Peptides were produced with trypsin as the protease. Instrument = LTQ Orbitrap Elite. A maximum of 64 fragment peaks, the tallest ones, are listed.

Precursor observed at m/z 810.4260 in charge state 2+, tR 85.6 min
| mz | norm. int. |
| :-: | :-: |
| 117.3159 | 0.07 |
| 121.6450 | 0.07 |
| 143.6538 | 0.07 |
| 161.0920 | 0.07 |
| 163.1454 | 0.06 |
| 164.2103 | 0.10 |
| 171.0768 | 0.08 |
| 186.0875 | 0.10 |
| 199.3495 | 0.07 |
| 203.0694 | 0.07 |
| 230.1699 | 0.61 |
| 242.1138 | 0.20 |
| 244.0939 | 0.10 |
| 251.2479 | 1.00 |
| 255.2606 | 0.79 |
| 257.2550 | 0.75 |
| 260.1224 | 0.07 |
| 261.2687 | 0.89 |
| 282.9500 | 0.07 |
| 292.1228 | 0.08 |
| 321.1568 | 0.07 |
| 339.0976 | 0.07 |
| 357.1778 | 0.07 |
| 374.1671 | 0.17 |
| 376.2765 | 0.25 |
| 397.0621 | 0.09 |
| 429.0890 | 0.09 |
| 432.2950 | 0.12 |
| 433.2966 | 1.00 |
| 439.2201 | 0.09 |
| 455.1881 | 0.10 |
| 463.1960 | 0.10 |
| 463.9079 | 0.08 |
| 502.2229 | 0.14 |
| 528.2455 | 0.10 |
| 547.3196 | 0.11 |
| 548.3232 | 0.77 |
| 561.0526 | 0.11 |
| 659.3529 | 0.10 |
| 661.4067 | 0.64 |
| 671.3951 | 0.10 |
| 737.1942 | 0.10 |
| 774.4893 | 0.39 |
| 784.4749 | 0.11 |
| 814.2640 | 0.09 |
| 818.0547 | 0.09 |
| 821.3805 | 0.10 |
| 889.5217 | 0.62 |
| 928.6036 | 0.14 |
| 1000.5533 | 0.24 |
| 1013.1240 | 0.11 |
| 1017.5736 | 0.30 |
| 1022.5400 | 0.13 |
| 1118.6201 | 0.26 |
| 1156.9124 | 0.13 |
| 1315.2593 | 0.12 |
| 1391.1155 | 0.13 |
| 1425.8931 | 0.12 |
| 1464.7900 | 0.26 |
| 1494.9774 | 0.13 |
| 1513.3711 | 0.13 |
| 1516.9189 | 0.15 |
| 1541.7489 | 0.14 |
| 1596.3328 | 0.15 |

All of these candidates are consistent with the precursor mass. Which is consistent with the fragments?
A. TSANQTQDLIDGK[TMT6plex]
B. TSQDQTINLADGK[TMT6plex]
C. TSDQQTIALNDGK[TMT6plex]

The peptide is TSANQTQDLIDGK[TMT6plex] (A). Tally of matched b and y ions: 11 for A, 3 for B and 3 for C.

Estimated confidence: firm
Ion assignments:
- 376.2765: y1
- 433.2966: y2
- 548.3232: y3
- 661.4067: y4
- 774.4893: y5
- 889.5217: y6
- 1017.5736: y7
- 1118.6201: y8
- 260.1224: b3
- 374.1671: b4
- 502.2229: b5
- 1000.5533: y7-NH3
- 171.0768: b2-H2O
- 242.1138: b3-H2O
- 161.0920: a2
- 357.1778: internal-QDL
- 230.1699: tag ion